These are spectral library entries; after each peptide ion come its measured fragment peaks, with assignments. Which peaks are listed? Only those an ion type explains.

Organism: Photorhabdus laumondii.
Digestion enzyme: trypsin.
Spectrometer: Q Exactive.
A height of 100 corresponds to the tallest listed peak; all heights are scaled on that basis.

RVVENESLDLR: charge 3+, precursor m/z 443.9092
102.0555  45 (Imm-E)
112.0875  4 (Imm-R-NH3)
158.0928  5 (y1-NH3)
173.1288  22 (SL-CO internal)
175.1193  18 (y1)
201.1235  28 (SL internal)
226.0823  7 (EN-H2O internal)
229.1187  5 (VE internal)
244.0930  4 (EN internal)
256.1769  14 (b2)
258.6610  3 (y4^2)
271.1753  4 (y2-NH3)
288.2032  100 (y2)
327.2496  8 (a3)
355.2455  41 (b3)
399.1942  4 (b7-NH3^2)
403.2305  50 (y3)
456.2939  9 (a4)
484.2886  37 (b4)
516.3149  30 (y4)
570.3367  4 (a5)
581.3084  4 (b5-NH3)
598.3315  43 (b5)
603.3468  40 (y5)
699.3776  7 (a6)
710.3521  5 (b6-NH3)
714.3776  3 (y6-H2O)
727.3730  21 (b6)
732.3868  5 (y6)
796.3965  5 (b7-H2O)
797.3837  10 (b7-NH3)
814.4093  5 (b7)
Certainty: 0.99